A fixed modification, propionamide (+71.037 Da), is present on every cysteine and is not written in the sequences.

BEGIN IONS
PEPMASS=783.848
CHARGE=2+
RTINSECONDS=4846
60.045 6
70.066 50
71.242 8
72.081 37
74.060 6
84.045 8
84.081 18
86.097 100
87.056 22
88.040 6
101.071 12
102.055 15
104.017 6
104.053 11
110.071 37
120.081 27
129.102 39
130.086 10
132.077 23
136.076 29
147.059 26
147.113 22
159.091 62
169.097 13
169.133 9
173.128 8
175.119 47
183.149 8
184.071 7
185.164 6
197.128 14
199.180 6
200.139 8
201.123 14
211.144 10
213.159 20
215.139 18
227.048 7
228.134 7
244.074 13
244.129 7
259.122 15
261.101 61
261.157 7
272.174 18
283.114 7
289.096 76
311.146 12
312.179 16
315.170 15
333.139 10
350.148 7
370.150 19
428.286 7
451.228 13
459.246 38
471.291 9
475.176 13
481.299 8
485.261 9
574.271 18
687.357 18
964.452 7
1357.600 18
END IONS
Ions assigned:
175.119 → y1+
312.179 → y2+
459.246 → y3+
574.271 → y4+
687.357 → y5+
289.096 → b2+
475.176 → b3+
87.056 → a1+
261.101 → a2+
84.045 → Imm-Q-NH3
86.097 → Imm-L/I
88.040 → Imm-D
101.071 → Imm-Q
110.071 → Imm-H
120.081 → Imm-F
136.076 → Imm-Y
159.091 → Imm-W
Possible peptides: {"NCWQNYLDFHR": "99%"}
Modifications: only the fixed ones
Molecular formula: C70H95N21O19S
Backbone bonds with an ion: 7 of 10
Species: Homo sapiens
Precursor neutral mass: 1565.681 Da
Order taken from the database: N1-C2, Q4-Y6

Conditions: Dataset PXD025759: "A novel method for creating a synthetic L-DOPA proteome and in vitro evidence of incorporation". Sampled organism(s): Homo sapiens. The sample: strain: SH-SY5Y; material: cell lysate tryptic digest (pooled, untreated cells); treatment: none (unconverted control digest); dose: none. Proteolysis: trypsin. Tandem mass spectra were obtained on Q Exactive.